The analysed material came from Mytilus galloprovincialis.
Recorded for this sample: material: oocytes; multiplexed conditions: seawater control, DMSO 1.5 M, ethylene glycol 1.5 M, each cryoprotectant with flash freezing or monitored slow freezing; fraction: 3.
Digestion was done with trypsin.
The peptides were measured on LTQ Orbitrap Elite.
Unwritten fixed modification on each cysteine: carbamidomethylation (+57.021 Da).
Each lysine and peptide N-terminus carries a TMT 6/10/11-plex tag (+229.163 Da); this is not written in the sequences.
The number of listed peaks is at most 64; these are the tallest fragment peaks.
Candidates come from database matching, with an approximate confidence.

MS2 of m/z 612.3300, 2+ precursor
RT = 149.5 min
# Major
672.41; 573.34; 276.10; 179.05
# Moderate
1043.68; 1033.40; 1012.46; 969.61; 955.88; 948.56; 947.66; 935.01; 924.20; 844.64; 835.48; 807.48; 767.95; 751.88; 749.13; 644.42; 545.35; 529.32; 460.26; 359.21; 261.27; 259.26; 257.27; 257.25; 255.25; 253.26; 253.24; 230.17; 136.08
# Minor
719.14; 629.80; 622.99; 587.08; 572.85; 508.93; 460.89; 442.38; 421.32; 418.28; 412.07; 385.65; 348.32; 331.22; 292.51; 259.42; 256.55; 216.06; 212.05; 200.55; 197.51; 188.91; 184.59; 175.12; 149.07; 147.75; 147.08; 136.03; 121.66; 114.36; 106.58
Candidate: ETLVYIPC
How sure: 99%
Modifications: only the fixed ones | Theoretical neutral mass: 1222.6471 Da | Precursor error: -1.3 ppm | Share of listed intensity explained: 55% | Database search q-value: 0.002 | Precursor neutral mass: 1222.645 Da | Termini: one end was not made by the enzyme
Fragment matches:
  179.05 y1
  276.10 y2
  359.21 b1
  460.26 b2
  573.34 b3
  672.41 b4
  835.48 b5
  948.56 b6
  331.22 a1
  545.35 a3
  644.42 a4
  807.48 a5
  136.08 immonium Y
  230.17 intact tag